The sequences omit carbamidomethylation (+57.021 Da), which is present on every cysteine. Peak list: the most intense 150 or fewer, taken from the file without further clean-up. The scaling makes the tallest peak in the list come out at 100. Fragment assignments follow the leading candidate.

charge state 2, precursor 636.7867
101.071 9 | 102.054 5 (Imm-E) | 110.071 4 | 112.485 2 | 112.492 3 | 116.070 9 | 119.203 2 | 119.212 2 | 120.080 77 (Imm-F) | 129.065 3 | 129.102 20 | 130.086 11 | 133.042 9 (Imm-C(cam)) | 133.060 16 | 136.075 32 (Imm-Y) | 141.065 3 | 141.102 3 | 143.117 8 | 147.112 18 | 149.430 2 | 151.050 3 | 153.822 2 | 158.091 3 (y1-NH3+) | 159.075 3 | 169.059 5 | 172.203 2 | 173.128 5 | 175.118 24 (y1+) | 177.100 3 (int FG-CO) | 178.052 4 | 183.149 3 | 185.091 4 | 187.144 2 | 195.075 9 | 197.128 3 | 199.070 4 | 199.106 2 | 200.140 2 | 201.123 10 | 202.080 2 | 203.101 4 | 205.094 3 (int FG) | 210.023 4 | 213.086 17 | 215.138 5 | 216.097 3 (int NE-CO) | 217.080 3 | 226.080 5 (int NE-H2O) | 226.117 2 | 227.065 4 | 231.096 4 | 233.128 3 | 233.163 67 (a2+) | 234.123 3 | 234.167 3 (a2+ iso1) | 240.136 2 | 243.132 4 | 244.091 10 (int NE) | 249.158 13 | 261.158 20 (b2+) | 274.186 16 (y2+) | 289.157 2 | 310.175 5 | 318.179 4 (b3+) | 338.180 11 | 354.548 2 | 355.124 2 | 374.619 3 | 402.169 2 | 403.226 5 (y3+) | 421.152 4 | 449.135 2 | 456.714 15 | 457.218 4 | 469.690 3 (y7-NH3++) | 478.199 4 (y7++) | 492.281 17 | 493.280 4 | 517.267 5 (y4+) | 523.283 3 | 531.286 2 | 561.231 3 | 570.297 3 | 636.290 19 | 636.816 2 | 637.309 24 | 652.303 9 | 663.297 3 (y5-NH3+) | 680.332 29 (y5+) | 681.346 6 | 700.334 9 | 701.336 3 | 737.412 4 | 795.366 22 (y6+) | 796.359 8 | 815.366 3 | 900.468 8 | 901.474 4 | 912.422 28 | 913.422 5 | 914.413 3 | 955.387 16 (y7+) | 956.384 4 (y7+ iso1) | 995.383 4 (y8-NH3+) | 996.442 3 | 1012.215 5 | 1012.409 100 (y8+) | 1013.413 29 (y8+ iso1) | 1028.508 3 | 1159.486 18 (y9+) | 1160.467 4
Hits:
* LFGCDYNEVR, 0.99
Theoretical neutral mass: 1271.5605 Da
Explained intensity: 52%
Bonds covered: 9 of 9
Protein match: Calcium-transporting ATPase PAT1 (patA, P54678)
Organism: Dictyostelium discoideum
Order taken from the database: none

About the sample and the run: Species in the dataset: Dictyostelium discoideum and Salmonella enterica subsp. enterica serovar Typhimurium str. 14028S. Sample conditions: fraction: gel slice 3. For digestion, trypsin was used. The peptide ions were fragmented by HCD; the mass spectrometer was Q Exactive.